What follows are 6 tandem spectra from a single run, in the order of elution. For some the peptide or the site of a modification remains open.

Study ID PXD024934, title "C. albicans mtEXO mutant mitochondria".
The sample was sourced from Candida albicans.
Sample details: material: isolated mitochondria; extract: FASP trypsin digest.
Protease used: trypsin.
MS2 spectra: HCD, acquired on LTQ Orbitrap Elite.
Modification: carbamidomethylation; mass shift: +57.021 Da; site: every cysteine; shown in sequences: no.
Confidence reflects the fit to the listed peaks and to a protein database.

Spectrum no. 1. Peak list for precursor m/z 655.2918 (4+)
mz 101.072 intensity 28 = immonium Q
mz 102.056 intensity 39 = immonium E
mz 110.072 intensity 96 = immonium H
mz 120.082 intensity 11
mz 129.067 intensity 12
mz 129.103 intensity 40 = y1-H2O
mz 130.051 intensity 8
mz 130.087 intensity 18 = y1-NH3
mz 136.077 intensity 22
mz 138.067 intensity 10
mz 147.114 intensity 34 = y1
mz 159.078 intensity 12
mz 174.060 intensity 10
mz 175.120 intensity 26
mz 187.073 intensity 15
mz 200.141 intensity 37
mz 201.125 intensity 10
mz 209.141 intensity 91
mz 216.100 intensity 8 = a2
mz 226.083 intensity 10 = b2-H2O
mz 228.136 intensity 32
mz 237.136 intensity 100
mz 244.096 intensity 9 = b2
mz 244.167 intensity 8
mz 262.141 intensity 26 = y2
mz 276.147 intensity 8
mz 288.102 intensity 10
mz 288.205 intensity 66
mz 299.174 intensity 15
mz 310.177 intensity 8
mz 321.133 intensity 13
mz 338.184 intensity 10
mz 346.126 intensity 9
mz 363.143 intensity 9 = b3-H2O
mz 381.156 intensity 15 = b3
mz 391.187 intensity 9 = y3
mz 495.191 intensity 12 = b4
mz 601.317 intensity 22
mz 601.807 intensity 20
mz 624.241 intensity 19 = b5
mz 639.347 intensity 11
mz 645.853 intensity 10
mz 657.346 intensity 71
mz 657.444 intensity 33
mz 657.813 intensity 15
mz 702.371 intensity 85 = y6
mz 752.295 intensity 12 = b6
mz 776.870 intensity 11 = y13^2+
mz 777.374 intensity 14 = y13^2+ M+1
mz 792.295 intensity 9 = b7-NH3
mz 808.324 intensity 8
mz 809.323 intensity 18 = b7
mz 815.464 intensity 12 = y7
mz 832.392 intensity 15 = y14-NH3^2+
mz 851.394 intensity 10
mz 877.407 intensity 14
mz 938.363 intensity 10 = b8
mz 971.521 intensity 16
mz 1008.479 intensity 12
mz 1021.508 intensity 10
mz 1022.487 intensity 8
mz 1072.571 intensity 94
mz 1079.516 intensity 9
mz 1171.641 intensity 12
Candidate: NEHNEQGEQNENNEHIPTLEDK - very strong

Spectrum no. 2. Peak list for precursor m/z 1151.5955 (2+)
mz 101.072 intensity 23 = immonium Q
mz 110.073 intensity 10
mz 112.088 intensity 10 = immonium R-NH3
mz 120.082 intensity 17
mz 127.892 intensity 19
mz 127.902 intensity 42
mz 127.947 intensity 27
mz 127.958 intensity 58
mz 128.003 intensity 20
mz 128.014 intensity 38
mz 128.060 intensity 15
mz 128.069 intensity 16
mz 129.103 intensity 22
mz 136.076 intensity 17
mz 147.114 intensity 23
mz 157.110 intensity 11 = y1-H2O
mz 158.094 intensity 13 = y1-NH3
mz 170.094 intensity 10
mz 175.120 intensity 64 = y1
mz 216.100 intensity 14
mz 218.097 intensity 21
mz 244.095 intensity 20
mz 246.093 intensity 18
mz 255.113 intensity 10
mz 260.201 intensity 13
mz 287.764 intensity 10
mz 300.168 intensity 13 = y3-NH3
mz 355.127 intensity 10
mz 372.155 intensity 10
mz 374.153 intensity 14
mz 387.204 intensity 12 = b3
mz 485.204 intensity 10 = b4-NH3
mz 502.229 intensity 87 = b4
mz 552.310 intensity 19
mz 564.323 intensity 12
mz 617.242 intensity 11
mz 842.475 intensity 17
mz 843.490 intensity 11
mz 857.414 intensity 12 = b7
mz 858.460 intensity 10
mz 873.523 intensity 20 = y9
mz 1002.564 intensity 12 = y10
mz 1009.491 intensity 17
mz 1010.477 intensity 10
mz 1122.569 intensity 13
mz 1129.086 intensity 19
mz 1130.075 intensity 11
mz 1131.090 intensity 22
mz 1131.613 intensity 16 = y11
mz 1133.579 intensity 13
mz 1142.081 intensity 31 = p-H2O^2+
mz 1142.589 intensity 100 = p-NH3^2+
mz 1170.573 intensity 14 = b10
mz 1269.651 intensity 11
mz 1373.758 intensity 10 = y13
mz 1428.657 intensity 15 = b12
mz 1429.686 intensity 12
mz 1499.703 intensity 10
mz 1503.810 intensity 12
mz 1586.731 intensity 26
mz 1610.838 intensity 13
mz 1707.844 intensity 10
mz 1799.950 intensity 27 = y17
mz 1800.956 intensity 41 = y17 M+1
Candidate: RTEDLQNALEEEGISSLVAAR with an M+1 precursor - strong

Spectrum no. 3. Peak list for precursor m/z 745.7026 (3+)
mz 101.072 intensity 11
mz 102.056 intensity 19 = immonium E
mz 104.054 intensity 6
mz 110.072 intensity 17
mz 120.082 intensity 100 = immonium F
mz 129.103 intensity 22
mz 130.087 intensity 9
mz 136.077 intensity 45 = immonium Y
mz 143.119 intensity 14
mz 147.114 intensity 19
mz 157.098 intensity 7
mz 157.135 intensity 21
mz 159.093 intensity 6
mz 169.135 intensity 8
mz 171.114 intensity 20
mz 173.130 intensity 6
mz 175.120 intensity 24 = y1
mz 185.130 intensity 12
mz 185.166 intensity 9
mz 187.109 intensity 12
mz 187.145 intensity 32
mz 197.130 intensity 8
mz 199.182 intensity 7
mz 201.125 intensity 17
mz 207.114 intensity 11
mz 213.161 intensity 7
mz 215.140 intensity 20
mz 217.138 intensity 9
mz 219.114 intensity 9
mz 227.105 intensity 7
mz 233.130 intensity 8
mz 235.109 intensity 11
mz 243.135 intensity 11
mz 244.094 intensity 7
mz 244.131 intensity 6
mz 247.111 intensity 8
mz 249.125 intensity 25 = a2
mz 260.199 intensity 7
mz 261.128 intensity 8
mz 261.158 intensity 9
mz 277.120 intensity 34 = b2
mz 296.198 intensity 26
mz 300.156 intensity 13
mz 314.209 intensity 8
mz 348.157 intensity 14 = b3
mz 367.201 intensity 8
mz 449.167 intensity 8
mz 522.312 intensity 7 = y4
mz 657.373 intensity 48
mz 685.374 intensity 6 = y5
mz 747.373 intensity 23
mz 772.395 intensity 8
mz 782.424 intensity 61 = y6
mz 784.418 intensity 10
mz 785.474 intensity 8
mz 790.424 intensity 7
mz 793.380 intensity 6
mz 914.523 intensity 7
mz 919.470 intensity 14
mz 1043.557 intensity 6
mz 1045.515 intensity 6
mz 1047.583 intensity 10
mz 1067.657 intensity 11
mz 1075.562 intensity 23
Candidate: FEAIGDSYIENNVPYIAYR with an M+1 precursor - strong

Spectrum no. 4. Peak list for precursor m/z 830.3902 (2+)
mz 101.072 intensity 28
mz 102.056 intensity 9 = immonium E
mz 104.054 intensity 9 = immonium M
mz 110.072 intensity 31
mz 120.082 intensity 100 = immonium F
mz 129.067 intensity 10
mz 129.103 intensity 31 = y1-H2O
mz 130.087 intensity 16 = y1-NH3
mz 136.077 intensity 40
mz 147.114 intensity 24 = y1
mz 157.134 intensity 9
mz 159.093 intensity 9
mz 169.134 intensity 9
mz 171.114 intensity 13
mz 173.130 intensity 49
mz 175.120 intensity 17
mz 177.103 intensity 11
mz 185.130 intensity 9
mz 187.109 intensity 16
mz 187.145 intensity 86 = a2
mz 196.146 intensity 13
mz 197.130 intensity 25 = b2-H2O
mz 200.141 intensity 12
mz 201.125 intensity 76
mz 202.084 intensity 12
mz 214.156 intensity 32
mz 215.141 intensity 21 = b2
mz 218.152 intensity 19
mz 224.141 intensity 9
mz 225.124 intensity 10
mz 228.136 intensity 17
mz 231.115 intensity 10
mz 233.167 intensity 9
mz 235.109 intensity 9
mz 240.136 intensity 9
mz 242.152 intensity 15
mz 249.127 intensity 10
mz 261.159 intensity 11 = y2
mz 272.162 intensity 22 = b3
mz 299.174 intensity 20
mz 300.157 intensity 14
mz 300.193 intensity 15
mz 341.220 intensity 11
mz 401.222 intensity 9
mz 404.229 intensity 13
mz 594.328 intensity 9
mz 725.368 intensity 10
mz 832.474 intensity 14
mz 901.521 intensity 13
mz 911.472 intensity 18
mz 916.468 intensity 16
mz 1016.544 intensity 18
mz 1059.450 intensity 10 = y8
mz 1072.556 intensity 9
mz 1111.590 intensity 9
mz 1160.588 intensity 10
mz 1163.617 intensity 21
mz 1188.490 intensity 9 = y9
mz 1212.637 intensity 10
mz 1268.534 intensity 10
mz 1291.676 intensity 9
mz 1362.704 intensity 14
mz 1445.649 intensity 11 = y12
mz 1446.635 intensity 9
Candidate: TIGSLEFFEDEMNK - moderate

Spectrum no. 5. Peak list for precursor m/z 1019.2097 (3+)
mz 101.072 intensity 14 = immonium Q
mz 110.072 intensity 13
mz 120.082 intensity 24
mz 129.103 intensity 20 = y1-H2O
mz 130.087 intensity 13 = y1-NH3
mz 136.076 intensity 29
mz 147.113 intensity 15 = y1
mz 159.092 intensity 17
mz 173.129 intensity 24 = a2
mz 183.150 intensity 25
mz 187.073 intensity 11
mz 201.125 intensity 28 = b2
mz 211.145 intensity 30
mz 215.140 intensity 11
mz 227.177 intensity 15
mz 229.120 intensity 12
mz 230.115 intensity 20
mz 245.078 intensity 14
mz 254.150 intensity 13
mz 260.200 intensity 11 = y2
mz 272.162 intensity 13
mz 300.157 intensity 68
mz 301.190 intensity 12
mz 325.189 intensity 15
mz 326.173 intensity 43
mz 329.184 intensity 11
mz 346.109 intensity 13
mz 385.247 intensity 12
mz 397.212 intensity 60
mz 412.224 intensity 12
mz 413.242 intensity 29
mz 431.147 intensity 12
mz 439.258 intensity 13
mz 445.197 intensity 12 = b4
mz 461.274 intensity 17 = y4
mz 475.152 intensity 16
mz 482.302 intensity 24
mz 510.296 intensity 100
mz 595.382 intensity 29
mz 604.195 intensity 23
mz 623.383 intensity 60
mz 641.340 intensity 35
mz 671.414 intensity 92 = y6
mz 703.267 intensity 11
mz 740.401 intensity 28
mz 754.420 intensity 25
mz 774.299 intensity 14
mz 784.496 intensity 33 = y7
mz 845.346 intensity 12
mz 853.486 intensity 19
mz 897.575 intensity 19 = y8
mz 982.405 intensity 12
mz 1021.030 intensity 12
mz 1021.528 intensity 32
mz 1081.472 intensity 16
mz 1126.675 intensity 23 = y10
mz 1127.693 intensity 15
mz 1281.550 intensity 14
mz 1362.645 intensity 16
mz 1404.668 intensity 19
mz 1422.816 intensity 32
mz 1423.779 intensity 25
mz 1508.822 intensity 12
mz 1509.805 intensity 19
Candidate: SIDELNELENNQSLSQITQIIPLNSIK with an M+2 precursor - weak; SIDELN(deam)ELENNQSLSQITQIIPLNSIK with an M+1 precursor - very weak; SIDELNELEN(deam)NQSLSQITQIIPLNSIK with an M+1 precursor - very weak; SIDELNELENN(deam)QSLSQITQIIPLNSIK with an M+1 precursor - very weak
A deamidated peptide is hard to tell from a heavier isotope of the unmodified one.

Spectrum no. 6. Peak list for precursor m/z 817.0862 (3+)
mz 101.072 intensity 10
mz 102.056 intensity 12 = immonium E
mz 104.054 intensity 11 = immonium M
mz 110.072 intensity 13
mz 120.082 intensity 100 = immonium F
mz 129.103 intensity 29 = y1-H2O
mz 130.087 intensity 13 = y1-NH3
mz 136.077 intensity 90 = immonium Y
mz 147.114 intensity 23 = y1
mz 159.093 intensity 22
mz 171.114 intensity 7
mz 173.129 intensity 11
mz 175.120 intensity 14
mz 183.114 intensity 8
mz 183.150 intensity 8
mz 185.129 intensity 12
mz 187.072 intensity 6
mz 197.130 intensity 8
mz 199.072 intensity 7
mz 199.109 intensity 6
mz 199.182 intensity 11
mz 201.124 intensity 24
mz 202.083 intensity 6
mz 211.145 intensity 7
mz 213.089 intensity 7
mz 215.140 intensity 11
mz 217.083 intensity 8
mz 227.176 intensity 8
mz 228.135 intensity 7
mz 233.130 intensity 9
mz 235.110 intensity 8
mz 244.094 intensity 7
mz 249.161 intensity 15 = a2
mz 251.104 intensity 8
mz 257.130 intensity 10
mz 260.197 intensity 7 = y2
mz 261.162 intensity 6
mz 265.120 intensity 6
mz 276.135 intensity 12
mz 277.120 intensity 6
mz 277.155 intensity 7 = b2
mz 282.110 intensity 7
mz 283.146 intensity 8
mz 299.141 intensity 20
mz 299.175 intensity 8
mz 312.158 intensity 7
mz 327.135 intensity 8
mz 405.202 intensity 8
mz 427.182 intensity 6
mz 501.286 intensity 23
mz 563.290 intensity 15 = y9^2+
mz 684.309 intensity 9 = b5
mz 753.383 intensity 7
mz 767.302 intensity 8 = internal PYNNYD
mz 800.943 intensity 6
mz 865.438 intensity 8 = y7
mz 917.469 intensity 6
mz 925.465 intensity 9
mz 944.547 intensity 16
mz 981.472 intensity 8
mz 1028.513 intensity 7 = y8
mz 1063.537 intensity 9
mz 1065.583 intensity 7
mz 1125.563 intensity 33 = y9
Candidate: LYFMELPDSIIPYNNYDVIK with an M+2 precursor - strong